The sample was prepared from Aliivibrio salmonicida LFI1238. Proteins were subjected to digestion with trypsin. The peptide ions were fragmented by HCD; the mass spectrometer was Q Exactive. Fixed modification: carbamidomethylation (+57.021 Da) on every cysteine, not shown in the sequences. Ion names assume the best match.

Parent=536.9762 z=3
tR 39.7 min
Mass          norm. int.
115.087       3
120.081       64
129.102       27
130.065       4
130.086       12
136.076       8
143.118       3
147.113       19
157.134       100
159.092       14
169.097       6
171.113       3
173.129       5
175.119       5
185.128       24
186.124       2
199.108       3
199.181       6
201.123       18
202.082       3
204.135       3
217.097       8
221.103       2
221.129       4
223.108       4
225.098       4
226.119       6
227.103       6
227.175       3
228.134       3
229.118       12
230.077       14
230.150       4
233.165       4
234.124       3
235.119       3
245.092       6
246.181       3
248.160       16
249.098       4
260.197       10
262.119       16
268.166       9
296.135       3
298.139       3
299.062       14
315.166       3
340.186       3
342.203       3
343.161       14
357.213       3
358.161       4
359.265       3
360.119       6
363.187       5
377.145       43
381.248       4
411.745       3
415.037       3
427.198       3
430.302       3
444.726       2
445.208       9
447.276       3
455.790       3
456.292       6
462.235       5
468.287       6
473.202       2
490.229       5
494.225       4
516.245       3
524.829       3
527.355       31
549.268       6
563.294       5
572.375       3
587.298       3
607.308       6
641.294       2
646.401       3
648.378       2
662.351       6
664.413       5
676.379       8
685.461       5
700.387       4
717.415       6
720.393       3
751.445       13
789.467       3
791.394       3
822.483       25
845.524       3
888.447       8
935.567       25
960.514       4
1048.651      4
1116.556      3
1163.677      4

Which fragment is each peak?
147.113 [y1 +K], 260.197 [y2 +L], 359.265 [y3 +V], 430.302 [y4 +A], 527.355 [y5 +P], 664.413 [y6 +H], 751.445 [y7 +S], 822.483 [y8 +A], 411.745 [y8^2], 935.567 [y9 +L], 468.287 [y9^2], 1048.651 [y10 +I], 524.829 [y10^2], 1163.677 [y11 +D], 185.128 [b2 +AI], 129.102 [y1-18], 130.086 [y1-17], 157.134 [a2], 143.118 [int. AV-28], 169.097 [int. PA], 171.113 [int. AV], 199.181 [int. IL-28], 202.082 [int. ND-28], 225.098 [int. SH], 227.175 [int. IL], 229.118 [int. DI], 230.077 [int. ND], 234.124 [int. FN-28], 235.119 [int. HP], 262.119 [int. FN], 268.166 [int. PAV], 296.135 [int. ASH], 342.203 [int. DIL], 343.161 [int. NDI], 377.145 [int. FND], 381.248 [int. PAVL], 490.229 [int. IFND], 120.081 [imm(F)]

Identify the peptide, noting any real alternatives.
{"AIFNDILASHPAVLK": "high, 99%"}
Another precursor seems to contribute: ISYKDIPELWDTK, 3+, precursor 536.62. Ions: 201.123 [b2], 248.160 [y2], 363.187 [y3], 549.268 [y4], 607.308 [b5], 662.351 [y5], 720.393 [b6], 791.394 [y6], 888.447 [y7], 1116.556 [y9]